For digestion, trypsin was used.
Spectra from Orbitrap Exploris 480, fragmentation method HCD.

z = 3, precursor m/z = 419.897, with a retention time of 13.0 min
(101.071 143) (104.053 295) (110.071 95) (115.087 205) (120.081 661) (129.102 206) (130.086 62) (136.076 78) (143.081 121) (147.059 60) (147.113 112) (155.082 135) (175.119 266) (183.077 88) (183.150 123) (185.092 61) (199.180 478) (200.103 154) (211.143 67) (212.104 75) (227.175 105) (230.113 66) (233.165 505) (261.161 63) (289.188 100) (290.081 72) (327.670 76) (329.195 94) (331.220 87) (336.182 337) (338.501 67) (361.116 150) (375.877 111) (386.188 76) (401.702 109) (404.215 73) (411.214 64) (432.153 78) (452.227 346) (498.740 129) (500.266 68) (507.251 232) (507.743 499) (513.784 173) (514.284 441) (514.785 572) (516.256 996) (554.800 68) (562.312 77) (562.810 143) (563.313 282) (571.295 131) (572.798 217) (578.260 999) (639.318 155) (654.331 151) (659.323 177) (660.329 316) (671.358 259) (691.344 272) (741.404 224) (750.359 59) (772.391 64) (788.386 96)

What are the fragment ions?
175.119: y1 +R
331.220: y2 +R
671.358: y6
336.182: y6++
401.702: y7++ +M
452.227: y8++ +T
516.256: y9++ +Q
572.798: y10++ +I
227.175: b2 +LI
741.404: b7
654.331: y6-NH3
327.670: y6-NH3++
507.251: y9-H2O++
507.743: y9-NH3++
199.180: a2
212.104: internal PGG
101.071: imm Q
104.053: imm M

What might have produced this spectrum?
LIQTMPGGERR, very strong

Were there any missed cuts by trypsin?
1 (after R10).

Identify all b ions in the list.
b2 and b7.

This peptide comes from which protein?
Aerotolerance regulator N-terminal domain-containing protein (Amuc_1165, B2URA5), residues 470 to 480.

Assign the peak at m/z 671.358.
The peak at m/z 671.358 is assigned to y6, which represents the last 6 residues (PGGERR), charge 1+.